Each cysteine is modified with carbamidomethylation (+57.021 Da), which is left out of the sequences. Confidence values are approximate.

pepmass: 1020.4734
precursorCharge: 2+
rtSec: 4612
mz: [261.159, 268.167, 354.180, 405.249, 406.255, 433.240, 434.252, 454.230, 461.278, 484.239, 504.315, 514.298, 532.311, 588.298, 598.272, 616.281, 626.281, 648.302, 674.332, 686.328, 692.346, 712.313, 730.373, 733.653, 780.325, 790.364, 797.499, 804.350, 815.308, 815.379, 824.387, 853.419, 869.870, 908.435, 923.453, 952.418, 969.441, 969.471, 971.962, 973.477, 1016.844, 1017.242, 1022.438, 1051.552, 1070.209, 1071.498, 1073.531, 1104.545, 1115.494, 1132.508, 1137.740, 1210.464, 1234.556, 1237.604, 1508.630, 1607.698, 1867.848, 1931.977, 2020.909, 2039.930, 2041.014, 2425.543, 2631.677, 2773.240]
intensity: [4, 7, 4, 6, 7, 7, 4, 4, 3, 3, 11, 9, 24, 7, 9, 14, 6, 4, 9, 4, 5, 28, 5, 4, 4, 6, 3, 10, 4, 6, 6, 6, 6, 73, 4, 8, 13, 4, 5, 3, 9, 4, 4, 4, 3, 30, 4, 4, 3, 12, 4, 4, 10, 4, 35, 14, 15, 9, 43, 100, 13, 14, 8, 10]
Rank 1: ATLFVCNYYPVSSEDFK
How sure: confident
Alternatives: -
Molecular formula: C94H134N20O29S
Backbone bonds with an ion: 8 of 16
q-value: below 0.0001
Observed mass: 2038.932 Da
Annotated peaks: internal-LF at 261.159 | b3-H2O at 268.167 | a4 at 405.249 | b4 at 433.240 | internal-TLFV at 461.278 | a5 at 504.315 | b5-H2O at 514.298 | b5 at 532.311 | b6-H2O at 674.332 | b6 at 692.346 | y6 at 712.313 | y13 2+ at 804.350 | y8 at 908.435 | b8-NH3 at 952.418 | b8 at 969.441 | y9 at 1071.498 | b9-NH3 at 1115.494 | b9 at 1132.508 | y10 at 1234.556 | y12 at 1508.630 | y13 at 1607.698 | y15 at 1867.848 | prec at 2039.930

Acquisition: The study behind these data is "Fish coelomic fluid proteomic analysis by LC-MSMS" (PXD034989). Proteins were cut into peptides with trypsin. Acquisition instrument: timsTOF Pro.